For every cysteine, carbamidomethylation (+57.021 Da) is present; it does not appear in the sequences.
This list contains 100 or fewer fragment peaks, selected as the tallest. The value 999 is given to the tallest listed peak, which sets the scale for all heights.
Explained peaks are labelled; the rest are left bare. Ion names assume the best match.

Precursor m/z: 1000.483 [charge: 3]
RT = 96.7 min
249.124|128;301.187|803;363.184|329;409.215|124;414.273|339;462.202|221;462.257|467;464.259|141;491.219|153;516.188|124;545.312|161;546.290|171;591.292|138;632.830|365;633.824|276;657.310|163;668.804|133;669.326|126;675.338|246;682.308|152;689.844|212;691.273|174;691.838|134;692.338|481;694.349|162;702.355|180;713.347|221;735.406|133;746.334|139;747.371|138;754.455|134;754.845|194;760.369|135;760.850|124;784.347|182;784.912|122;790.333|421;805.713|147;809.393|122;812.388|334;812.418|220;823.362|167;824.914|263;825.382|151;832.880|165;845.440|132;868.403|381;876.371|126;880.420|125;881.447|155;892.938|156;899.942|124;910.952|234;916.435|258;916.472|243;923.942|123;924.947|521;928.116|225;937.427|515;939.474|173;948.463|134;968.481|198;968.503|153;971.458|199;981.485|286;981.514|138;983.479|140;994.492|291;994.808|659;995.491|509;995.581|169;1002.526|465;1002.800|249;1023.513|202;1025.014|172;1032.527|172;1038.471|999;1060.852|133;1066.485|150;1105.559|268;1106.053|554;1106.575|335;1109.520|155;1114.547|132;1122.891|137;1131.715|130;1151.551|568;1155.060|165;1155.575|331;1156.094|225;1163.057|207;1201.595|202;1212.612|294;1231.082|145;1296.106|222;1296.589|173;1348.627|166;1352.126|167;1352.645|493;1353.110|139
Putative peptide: unidentified

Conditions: Sample organism: Adineta vaga. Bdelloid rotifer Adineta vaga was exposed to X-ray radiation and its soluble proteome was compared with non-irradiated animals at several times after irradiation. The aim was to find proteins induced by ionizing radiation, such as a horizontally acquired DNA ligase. The sample: material: whole animal soluble protein extract. Cleavage enzyme: trypsin. The instrument in this experiment was timsTOF Pro.